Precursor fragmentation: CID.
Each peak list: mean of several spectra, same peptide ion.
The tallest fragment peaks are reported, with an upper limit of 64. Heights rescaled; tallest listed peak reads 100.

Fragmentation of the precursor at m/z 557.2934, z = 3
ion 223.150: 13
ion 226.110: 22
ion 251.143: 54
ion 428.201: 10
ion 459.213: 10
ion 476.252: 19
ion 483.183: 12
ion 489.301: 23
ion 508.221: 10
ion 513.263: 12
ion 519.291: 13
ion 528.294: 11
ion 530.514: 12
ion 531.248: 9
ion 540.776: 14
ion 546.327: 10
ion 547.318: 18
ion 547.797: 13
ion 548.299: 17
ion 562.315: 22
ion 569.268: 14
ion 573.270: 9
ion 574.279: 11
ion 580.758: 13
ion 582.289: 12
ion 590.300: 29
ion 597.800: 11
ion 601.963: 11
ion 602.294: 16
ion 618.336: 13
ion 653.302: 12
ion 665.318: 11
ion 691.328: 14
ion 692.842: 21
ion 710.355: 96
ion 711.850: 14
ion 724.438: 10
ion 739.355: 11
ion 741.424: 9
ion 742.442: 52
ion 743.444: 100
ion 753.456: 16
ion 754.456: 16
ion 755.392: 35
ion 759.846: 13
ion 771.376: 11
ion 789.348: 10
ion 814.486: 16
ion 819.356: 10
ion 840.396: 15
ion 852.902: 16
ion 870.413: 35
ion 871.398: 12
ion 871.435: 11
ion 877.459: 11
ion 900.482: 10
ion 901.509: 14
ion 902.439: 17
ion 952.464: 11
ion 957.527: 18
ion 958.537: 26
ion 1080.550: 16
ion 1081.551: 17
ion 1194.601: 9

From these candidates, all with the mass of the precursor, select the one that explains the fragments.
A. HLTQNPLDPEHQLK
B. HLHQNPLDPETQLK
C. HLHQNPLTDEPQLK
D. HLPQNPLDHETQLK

Option D, HLPQNPLDHETQLK.

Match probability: 99%
Labelled peaks: {"223.150": "a2", "251.143": "b2", "476.252": "b4", "483.183": "DHET internal", "489.301": "y4", "540.776": "y9++", "573.270": "b5-NH3", "582.289": "b10-H2O++", "590.300": "b5", "597.800": "y10++", "618.336": "y5", "653.302": "y11-NH3++", "665.318": "PQNPLD internal", "710.355": "y12++", "755.392": "y6", "870.413": "y7", "1080.550": "y9", "1081.551": "y9 13C", "1194.601": "y10"}